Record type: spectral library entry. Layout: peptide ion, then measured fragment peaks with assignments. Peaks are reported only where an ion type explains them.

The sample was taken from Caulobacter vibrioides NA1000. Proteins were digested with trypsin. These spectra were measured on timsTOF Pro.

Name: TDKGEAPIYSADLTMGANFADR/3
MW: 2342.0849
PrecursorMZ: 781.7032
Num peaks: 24
361.18 8 y3
375.68 4 y7++
437.17 5 YSAD internal
508.25 13 y4
531.76 4 b10++
602.27 27 b6
622.29 16 y5
675.82 5 y13-H2O++
693.33 28 y6
750.35 100 y7
812.41 13 b8
862.42 6 y16-H2O++
881.39 28 y8
918.42 4 b18++
982.44 33 y9
1085.01 4 b21++
1095.51 8 y10
1115.54 11 b11-H2O
1210.55 5 y11
1248.57 5 b12
1361.66 15 b13
1444.69 19 b14-H2O
1462.70 36 b14
1575.74 16 b15-H2O
Est. probability: 0.99

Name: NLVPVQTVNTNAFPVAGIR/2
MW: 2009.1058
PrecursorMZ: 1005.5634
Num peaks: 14
327.20 12 b3
345.22 3 y3
416.26 6 y4
612.39 7 y6
744.39 3 y14++
752.43 2 b7
759.45 6 y7
785.43 5 y15-NH3++
842.46 19 y16++
892.00 4 y17++
1159.63 2 y11
1487.81 2 y14
1665.92 8 b16
2010.12 100 p
Est. probability: 0.99

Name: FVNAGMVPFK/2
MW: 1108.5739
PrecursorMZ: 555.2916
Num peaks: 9
391.23 64 y3
423.72 8 y8-NH3++
424.22 8 y8-NH3++ iso1
489.25 6 b5
490.30 13 y4
678.36 48 y6
749.40 32 y7
863.44 100 y8
962.51 10 y9
Est. probability: 0.99